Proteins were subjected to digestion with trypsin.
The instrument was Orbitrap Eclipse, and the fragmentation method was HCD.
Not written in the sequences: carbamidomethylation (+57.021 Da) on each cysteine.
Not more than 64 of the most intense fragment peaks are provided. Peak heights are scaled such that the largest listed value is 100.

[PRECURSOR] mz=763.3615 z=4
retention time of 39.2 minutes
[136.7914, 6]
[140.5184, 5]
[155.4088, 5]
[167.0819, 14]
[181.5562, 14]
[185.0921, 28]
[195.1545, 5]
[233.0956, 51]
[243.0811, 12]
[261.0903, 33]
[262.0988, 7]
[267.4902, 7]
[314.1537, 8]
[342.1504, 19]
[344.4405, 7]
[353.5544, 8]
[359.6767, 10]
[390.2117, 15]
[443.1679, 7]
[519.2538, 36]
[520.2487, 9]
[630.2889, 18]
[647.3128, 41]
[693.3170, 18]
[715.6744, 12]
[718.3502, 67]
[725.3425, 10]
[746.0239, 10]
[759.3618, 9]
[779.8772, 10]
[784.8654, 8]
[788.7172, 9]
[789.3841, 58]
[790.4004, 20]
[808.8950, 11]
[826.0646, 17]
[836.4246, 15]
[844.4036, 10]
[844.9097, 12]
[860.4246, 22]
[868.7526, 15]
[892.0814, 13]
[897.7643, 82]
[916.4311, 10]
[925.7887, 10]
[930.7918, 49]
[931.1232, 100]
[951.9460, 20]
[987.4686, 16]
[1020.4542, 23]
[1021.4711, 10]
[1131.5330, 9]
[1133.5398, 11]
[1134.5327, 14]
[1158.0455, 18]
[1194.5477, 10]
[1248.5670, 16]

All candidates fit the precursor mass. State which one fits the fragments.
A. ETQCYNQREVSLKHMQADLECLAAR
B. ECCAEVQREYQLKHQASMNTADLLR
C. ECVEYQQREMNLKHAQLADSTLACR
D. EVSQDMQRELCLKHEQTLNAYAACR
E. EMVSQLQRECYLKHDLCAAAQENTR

EMVSQLQRECYLKHDLCAAAQENTR, listed as E.

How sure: near certain, 99%
Annotated peaks:
mz,ion
931.1232,y23+++ iso1
897.7643,y22+++
718.3502,y6+
789.3841,y7+
233.0956,a2+
930.7918,y23+++
647.3128,y5+
519.2538,y4+
261.0903,b2+
1020.4542,y9+
860.4246,y8+
342.1504,b3-H2O+
693.3170,y12++
1158.0455,b19-H2O++
630.2889,y5-NH3+
826.0646,y20+++
1248.5670,y11+
868.7526,y21+++
390.2117,y3+
243.0811,b2-H2O+
1133.5398,y10+
359.6767,y6++
1131.5330,b18++